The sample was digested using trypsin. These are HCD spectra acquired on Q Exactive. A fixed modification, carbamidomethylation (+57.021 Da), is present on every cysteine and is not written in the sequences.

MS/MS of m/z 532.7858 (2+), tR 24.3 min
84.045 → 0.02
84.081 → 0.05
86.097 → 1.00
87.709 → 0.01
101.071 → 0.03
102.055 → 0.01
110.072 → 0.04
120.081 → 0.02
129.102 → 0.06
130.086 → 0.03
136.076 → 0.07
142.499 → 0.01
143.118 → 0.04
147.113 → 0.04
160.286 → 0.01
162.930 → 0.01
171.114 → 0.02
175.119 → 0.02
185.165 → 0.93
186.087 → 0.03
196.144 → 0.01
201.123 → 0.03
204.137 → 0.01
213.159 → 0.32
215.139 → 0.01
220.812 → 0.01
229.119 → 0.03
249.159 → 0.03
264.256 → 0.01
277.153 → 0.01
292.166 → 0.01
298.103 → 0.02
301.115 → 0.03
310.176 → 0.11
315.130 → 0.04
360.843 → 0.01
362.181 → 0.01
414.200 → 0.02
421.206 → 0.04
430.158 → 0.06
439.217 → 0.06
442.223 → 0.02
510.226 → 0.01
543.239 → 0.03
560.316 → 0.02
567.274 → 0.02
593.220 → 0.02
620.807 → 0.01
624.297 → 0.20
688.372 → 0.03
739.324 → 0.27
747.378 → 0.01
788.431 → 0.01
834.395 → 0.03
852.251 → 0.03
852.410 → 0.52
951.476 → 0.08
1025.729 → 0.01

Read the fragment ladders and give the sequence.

Precursor m/z 532.7858 at 2+ works out to 1063.557 Da neutral mass.

y ladder as read from the C-terminus, with water plus a proton (19.018) as the base:
y1 147.113: +128.095 = K
y2 310.176: +163.063 = Y
y3 439.217: +129.041 = E
y4 567.274: +128.057 = Q
y5 624.297: +57.023 = G
y6 739.324: +115.027 = D
y7 852.410: +113.086 = L/I
y8 951.476: +99.066 = V
Taking the last y ion from MH+ leaves 113.09 = L/I

The spectrum is assigned to LVIDGQEYK, calculated mass 1063.555 Da. The steps do not tell L from I, so the letters chosen there are not shown by the ladders.

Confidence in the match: near certain, 99%
Explained peaks: 86.097 is L/I immonium; 185.165 is a2; 852.410 is y7; 213.159 is b2; 739.324 is y6; 624.297 is y5; 310.176 is y2; 951.476 is y8; 136.076 is Y immonium; 430.158 is internal DGQE; 129.102 is y1-18; 439.217 is y3; 84.081 is K-17 immonium; 421.206 is y3-18; 147.113 is y1; 315.130 is internal GQE; 301.115 is internal DGQ; 229.119 is internal ID; 834.395 is y7-18; 201.123 is internal ID-28; 130.086 is y1-17; 186.087 is internal GQ; 101.071 is Q immonium; 84.045 is E-18 immonium; 414.200 is internal IDGQ; 567.274 is y4; 292.166 is y2-18; 102.055 is E immonium